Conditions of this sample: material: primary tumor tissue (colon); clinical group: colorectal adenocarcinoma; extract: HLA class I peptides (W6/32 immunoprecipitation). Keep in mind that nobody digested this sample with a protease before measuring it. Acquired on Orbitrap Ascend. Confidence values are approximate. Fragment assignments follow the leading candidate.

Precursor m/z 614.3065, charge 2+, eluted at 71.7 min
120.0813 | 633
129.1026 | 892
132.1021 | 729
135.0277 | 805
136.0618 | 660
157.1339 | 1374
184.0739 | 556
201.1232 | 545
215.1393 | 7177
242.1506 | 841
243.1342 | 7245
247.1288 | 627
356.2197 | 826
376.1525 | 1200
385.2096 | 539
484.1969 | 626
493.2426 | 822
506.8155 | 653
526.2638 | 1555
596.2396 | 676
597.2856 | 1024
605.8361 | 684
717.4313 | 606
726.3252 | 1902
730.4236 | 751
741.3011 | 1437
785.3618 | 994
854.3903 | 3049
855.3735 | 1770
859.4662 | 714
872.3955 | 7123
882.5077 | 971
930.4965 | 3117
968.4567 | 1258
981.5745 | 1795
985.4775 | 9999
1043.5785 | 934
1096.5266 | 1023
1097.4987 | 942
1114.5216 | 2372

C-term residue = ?
Leucine or isoleucine, i.e. L/I.

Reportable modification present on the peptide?
No, nothing to report.

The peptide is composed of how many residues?
10 residues.

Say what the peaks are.
y1 (132.10); y4 (526.26); y6 (785.36); y7 (872.40); y8 (985.48); y8(2+) (493.24); y9 (1114.52); b2 (243.13); b3 (356.22); b8 (968.46); y2-18 (242.15); y7-18 (854.39); y7-17 (855.37); y9-17 (1097.50); a2 (215.14); internal IS (201.12); internal SMQH (484.20)

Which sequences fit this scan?
IEISMQHEQL
Estimated confidence: secure, 99%